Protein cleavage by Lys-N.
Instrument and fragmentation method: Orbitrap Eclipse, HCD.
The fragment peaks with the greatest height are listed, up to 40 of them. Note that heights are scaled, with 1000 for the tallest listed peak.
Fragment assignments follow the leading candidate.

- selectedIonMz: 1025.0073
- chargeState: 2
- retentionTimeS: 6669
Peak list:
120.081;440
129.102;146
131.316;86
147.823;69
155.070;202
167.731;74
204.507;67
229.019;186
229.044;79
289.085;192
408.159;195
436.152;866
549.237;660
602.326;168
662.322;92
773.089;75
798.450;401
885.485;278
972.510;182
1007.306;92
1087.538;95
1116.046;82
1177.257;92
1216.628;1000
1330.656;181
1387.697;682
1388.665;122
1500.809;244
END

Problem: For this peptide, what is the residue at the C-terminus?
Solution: Glutamate (E).

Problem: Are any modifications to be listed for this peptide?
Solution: Yes. To report: acetylation on the N-terminus.

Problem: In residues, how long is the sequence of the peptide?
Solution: The peptide has 18 residues.

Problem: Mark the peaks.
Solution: y11 (1216.628), b3 (436.152), y13 (1387.697), b4 (549.237), immonium F (120.081), y7 (798.450), y8 (885.485), y14 (1500.809), a3 (408.159), b2 (289.085), y9 (972.510), y12 (1330.656), y5 (602.326), b5 (662.322)

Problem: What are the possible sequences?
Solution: (+42.01)-MDFLLGNPFSSPVGQRIE
Match probability: 0.99
Alternatives: none close

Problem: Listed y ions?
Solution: y5, y7, y8, y9, y11, y12, y13 and y14.

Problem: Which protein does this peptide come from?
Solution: Target of Myb1 membrane trafficking protein (TOM1, O60784), residues 1 to 18.